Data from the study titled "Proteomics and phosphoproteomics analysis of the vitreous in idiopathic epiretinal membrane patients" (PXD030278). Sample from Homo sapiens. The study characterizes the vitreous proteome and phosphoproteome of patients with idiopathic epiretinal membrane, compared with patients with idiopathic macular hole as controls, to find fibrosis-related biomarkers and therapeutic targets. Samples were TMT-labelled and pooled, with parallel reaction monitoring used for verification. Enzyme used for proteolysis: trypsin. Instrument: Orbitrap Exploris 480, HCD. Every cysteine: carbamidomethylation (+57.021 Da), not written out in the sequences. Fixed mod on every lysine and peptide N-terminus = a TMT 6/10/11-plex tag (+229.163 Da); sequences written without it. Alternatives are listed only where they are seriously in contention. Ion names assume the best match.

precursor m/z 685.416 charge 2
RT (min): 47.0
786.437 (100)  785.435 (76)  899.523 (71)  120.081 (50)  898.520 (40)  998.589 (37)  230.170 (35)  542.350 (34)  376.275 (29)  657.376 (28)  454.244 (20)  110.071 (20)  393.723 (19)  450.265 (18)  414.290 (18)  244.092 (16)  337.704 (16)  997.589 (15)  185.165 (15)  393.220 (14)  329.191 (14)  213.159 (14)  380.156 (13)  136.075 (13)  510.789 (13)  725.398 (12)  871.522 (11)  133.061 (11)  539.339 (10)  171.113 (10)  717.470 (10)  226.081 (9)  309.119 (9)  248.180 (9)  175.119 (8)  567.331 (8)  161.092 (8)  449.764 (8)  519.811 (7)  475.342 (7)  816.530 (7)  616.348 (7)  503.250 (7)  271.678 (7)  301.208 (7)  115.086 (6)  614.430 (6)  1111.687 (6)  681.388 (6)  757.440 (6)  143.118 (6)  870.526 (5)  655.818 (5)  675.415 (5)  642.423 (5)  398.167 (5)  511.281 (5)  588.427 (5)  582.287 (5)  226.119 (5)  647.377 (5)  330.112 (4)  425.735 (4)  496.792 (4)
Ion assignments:
785.435  b5
898.520  b6
230.170  tag ion
542.350  b3
657.376  b4
414.290  b2
997.589  b7
161.092  y2
301.208  b1
757.440  a5
870.526  a6
Peptide candidates:
1. ALQDQLVLVAA (99%)
Modifications: only the fixed ones | Molecular formula: C59[13C]4H109N14[15N]O18 | Bonds covered: 8 of 10 | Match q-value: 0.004 | Protein's organism: Homo sapiens | Observed mass: 1368.817 Da | Peptide ends: one end was not made by the enzyme | Stretches of unproven order: L8-V9